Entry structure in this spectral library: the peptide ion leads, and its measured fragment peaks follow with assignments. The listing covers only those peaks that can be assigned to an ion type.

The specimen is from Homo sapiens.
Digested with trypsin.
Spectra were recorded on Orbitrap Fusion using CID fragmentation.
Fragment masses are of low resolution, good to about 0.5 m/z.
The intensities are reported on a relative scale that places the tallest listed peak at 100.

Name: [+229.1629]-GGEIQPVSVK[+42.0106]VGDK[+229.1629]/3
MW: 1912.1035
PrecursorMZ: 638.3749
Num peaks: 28
376.23 12 y1
409.28 5 y5++
455.92 15 b7++
458.95 4 y6++
490.23 5 b8-H2O++
491.25 18 y2
492.37 2 y2 isotope
499.26 3 b8++
502.40 6 y7++
539.88 29 b9-H2O++
548.42 76 y3
586.36 4 b4
600.38 10 y9++
629.42 9 y4-H2O
647.36 23 y4
648.42 4 y4 isotope
683.46 100 b11++
712.11 25 b12++ or y11-H2O++
714.28 29 b5
715.30 5 b5 isotope
769.55 6 b13++
799.45 2 y5-H2O
817.43 10 y5
818.44 2 y5 isotope
997.49 5 b8
998.65 2 b8 isotope
1096.70 9 b9
1097.72 3 b9 isotope
Estimated confidence: 99%

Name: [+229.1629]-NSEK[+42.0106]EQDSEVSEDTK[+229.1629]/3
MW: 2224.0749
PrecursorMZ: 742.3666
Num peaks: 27
376.37 18 y1
431.17 3 b2
477.33 16 y2
478.25 4 y2 isotope
551.80 16 b7++
560.23 6 b3
574.40 16 y3-H2O
592.29 25 y3
593.27 3 y3 isotope
595.27 17 b8++
650.96 46 b9-H2O++
659.85 35 b9++
709.42 100 b10++
721.36 21 y4
722.31 4 y4 isotope
730.41 45 b4
753.09 5 b11++
790.43 20 y5-H2O
808.56 49 y5
859.54 11 b5
874.82 6 b13++
907.44 9 y6
908.48 3 y6 isotope
925.53 55 b14++
987.51 4 b6
1102.50 6 b7
1318.69 10 b9
Estimated confidence: 99%

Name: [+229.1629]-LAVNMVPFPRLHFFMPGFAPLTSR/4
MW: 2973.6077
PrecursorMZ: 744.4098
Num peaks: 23
473.43 48 y9++
538.94 10 y10++
573.26 20 y5
574.25 5 y5 isotope
584.73 15 b13+++
627.33 18 b4
628.42 8 b4 isotope
633.93 47 b14+++
644.39 5 y6
677.58 70 b15+++
706.88 22 y18+++
791.45 4 y7
801.56 14 b19+++
802.93 6 b12++
848.36 8 y8
857.44 10 b6
876.63 5 b13++
945.54 36 y9
946.71 19 y9 isotope
950.30 17 b14++
1015.94 72 b15++
1060.06 100 y18++
1076.49 5 y10
Estimated confidence: 99%

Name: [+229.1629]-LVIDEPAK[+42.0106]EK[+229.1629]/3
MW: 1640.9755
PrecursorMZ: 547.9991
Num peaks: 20
338.63 36 y3++
376.32 45 y1
377.43 7 y1 isotope
413.47 8 y5-H2O++
422.41 85 y5++
442.29 3 b2
448.82 17 b6++
484.58 13 b7++
487.05 11 y6++
505.51 100 y2
555.48 6 b3
560.46 10 b8-H2O++
569.52 73 b8++
633.99 33 b9++
675.38 19 y3
676.53 3 y3 isotope
746.46 4 y4
799.64 64 b5
967.62 14 b7
968.79 3 b7 isotope
Estimated confidence: 99%

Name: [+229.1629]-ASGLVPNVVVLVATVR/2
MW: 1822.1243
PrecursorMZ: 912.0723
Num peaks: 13
445.26 11 b3
530.43 16 a4
558.32 44 b4
657.32 54 b5
658.24 8 b5 isotope
757.67 8 y7
856.58 8 y8
937.68 8 y9-H2O
955.69 8 y9
967.57 9 b8
1166.89 100 y11
1265.90 16 y12
1523.17 11 y15
Estimated confidence: 99%

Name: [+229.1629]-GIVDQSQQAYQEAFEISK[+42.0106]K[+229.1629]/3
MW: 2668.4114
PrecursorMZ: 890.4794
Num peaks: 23
376.34 48 y1
499.30 8 b3
546.58 57 y2
578.87 15 b9++
615.52 11 y3-H2O
633.46 69 y3
634.52 11 y3 isotope
660.61 11 b10++
742.49 10 b5
746.45 26 y4
789.10 63 b12++
824.71 75 b13++
829.60 8 b6
875.33 39 y5
898.20 32 b14++
957.71 17 b7
962.80 86 b15++
1019.48 100 b16++
1022.69 15 y6
1062.89 42 b17++
1156.79 17 b9
1319.74 20 b10
1320.74 11 b10 isotope
Estimated confidence: 99%